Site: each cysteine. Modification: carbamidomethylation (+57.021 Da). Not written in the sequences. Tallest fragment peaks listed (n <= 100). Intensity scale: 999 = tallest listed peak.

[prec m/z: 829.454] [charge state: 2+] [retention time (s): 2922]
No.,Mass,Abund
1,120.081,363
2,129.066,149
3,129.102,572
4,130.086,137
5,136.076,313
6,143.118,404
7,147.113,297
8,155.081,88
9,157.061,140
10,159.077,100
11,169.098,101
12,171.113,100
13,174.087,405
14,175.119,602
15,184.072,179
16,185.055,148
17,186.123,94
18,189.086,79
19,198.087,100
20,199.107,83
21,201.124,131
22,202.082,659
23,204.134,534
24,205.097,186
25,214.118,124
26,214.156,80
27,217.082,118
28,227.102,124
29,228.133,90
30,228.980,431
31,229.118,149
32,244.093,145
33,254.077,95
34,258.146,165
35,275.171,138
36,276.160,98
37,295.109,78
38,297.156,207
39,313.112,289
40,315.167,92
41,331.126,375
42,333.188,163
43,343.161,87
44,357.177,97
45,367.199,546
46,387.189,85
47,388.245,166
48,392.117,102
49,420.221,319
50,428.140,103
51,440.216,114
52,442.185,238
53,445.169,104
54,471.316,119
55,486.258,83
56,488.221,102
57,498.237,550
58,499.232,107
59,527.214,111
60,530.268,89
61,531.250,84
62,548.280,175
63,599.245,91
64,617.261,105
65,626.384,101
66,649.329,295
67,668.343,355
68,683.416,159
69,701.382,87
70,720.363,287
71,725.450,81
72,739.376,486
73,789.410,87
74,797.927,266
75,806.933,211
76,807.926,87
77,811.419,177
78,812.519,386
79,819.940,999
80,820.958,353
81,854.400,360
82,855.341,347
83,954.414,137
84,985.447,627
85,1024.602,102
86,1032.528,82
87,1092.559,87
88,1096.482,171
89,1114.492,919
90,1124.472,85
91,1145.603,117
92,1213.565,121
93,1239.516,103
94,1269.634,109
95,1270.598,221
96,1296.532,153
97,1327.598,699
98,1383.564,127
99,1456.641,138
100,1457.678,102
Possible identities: {"EALAKIVEGLTEQEK": "90%"}
Share of listed intensity explained: 11%
Bonds covered: 6 of 14
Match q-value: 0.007
Annotation:
147.113	y1 +K
276.160	y2 +E
1032.528	y9
1145.603	y10 +I
626.384	b6
725.450	b7 +V
1024.602	b10 +EGL
129.102	y1-H2O
130.086	y1-NH3
258.146	y2-H2O
387.189	y3-NH3
367.199	b4-H2O

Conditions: The sample: organism: Metallosphaera javensis; material: whole cells; treatment: none (host monoculture). Protease for the digest: trypsin. The peptide ions were fragmented by HCD; the mass spectrometer was Orbitrap Exploris 480.